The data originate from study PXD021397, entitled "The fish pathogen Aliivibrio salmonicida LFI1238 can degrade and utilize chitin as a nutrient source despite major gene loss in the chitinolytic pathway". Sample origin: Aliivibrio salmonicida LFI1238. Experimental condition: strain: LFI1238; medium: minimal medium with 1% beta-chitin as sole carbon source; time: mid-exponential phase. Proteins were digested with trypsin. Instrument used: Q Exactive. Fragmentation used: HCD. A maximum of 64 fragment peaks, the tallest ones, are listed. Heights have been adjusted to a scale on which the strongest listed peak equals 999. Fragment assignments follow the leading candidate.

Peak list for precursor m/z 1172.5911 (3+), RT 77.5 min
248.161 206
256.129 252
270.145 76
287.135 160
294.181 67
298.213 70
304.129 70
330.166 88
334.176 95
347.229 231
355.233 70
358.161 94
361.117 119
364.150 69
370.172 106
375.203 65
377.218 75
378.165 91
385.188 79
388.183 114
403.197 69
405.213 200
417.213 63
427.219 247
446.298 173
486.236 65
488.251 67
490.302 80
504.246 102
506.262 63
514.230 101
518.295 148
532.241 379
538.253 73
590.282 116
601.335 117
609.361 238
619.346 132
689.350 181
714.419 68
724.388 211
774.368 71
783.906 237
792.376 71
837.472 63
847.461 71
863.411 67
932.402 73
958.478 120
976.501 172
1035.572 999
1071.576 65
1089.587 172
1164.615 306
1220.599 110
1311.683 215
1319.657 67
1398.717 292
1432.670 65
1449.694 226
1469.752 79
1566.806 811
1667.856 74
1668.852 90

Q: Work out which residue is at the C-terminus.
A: That is lysine (K).

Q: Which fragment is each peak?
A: 1035.572 y9; 1566.806 y14; 532.241 int. PASFE; 1164.615 y10; 1398.717 y12; 256.129 int. PAS; 427.219 int. PTID; 609.361 y5; 783.906 y14 2+; 347.229 y3; 1449.694 b13; 1311.683 y11; 724.388 y6; 248.161 y2; 405.213 int. AIGY; 689.350 int. PTIDYV; 446.298 y4; 1089.587 b10; 976.501 b9; 287.135 int. TGGA; 518.295 b5; 619.346 b6; 361.117 int. MND; 601.335 b6-H2O; 590.282 int. PTIDY; 334.176 int. IGY; 358.161 int. LDE; 378.165 int. DYV; 1668.852 y15 M+1; 330.166 int. TLD; 490.302 a5; 1469.752 y13; 270.145 int. ATP; 1667.856 y15; 847.461 b8; 298.213 b3; 355.233 b4; 364.150 int. SFE; 403.197 int. PASF; 714.419 b7-H2O; 1071.576 b10-H2O; 1432.670 b13-NH3; 837.472 y7

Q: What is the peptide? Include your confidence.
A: LAIGYTLDELMNDITGGATPASFEPTIDYVVTK
Estimated confidence: 99%
Alternatives: none in contention

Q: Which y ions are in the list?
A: y2, y3, y4, y5, y6, y7, y9, y10, y11, y12, y13, y14 and y15.

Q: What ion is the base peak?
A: What appears at m/z 1035.572 is y9, namely the last 9 residues (PTIDYVVTK), charge 1+.

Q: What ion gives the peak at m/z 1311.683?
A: That peak, m/z 1311.683, is y11: the last 11 residues (FEPTIDYVVTK), charge 1+.